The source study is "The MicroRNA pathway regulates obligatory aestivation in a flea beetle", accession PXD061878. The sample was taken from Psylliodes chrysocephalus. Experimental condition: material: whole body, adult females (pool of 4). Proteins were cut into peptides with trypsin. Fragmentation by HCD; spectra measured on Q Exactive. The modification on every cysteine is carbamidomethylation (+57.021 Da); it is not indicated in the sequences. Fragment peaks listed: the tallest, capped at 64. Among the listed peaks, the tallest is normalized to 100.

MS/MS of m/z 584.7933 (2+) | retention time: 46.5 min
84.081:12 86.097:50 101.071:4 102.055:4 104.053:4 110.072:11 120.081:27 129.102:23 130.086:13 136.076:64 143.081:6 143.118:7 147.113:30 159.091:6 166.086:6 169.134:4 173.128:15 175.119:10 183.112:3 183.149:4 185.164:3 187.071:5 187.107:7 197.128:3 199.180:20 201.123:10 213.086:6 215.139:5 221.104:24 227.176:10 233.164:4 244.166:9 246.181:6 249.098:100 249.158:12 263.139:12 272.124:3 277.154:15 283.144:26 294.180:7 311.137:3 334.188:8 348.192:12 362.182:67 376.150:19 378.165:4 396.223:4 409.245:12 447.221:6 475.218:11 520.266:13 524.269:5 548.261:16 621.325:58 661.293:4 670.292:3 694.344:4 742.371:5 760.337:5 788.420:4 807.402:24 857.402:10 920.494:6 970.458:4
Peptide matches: {"[Gln->pyro-Glu]-QHLWPDYVK": "near certain, 99%"}
PTMs: cyclisation to pyroglutamate on the N-terminus
Precursor error: +0.6 ppm
Matched intensity: 68%
Taxon: Psylliodes chrysocephalus
Fragment ions: {"b2": 249.098, "b3": 362.182, "Imm-Y": 136.076, "y5": 621.325, "Imm-L/I": 86.097, "y1": 147.113, "y6": 807.402, "a2": 221.104, "y1-H2O": 129.102, "int PDY": 376.150, "b4": 548.261, "y1-NH3": 130.086, "y8-H2O++": 520.266, "Imm-K-NH3": 84.081, "y3": 409.245, "int YV": 263.139, "Imm-H": 110.072, "int PDYV": 475.218, "a3": 334.188, "int PD": 213.086, "y2": 246.181, "y7": 920.494, "Imm-W": 159.091, "b6": 760.337, "y4": 524.269, "Imm-Q": 101.071, "int DYV": 378.165}